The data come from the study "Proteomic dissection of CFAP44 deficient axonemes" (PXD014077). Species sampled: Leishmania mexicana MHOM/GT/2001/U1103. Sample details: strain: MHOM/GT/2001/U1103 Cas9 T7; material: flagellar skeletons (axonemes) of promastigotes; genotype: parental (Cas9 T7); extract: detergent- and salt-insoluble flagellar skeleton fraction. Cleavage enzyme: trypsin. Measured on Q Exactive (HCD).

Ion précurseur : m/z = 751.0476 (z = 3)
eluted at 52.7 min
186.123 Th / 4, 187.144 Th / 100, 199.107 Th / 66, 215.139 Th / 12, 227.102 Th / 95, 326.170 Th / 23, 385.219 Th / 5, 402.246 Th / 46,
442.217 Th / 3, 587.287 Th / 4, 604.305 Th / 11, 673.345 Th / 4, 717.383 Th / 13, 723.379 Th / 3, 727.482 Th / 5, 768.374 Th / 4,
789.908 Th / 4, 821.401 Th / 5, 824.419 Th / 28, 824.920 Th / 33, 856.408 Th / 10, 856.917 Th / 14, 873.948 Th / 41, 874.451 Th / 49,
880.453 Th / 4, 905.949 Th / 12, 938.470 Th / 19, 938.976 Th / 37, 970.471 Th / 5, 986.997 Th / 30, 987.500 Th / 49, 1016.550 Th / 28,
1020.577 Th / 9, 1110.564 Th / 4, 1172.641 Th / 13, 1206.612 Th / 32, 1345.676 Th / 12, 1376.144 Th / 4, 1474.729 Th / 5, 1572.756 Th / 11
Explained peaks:
402.246  y3 +NIR
604.305  y5 +SD
717.383  y6 +L
880.453  y7 +Y
1206.612  y10 +PTQ
856.408  y14^2
905.949  y15^2 +V
970.471  y16^2 +E
215.139  b2 +TI
824.419  b14^2
385.219  y3-17
1345.676  y11-17
673.345  y11-17^2
873.948  y15-64^2
938.470  y16-64^2
187.144  a2
326.170  internal PEV
824.920  b14^2 iso1
856.917  y14^2 iso1
874.451  y15-64^2 iso1
938.976  y16-64^2 iso1
Putative IDs:
1) TIPEVAM(ox)MRPTQYLSDNIR [about even, 60%]
2) TIPEVAMM(ox)RPTQYLSDNIR [less likely, 35%]
Same sequence; the site is what is uncertain.
Protein: Calpain catalytic domain-containing protein (LmxM_30_0440_1, E8NHG6) | Position in protein: 236-254 | Observed mass: 2250.121 Da